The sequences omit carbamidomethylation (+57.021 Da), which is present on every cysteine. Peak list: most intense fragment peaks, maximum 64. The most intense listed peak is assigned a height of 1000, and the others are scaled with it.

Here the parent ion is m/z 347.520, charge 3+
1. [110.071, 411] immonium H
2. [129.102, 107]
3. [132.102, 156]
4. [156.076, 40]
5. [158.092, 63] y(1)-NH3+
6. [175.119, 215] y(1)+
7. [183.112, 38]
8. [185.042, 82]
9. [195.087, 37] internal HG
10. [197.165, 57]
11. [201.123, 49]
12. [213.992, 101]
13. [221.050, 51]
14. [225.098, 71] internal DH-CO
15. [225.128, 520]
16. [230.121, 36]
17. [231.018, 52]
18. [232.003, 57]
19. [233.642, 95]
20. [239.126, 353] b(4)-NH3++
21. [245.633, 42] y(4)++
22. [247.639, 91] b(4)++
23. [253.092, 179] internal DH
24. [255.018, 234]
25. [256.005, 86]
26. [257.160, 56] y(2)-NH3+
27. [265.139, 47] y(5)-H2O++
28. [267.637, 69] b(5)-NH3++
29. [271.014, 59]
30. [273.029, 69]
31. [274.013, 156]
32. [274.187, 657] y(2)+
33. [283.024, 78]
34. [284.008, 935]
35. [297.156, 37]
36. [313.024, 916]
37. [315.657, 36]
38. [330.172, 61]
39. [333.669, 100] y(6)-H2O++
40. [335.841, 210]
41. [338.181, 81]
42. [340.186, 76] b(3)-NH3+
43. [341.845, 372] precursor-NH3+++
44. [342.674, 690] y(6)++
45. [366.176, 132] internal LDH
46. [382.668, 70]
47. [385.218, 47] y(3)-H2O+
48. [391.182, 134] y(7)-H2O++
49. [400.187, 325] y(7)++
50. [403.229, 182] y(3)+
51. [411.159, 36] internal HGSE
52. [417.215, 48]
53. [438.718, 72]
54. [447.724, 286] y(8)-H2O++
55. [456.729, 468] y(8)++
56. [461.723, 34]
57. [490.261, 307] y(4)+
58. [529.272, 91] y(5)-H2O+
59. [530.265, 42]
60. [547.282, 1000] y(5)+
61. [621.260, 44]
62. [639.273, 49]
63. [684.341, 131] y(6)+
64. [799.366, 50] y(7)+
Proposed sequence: KLDHGSEVR [0.99]
Share of listed intensity explained: 59%
Bonds covered: 8 of 8
Protein's organism: Homo sapiens
Residues whose order the peaks leave open: none

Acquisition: Source organism: Homo sapiens. Protein cleavage by trypsin. Frag. method: HCD.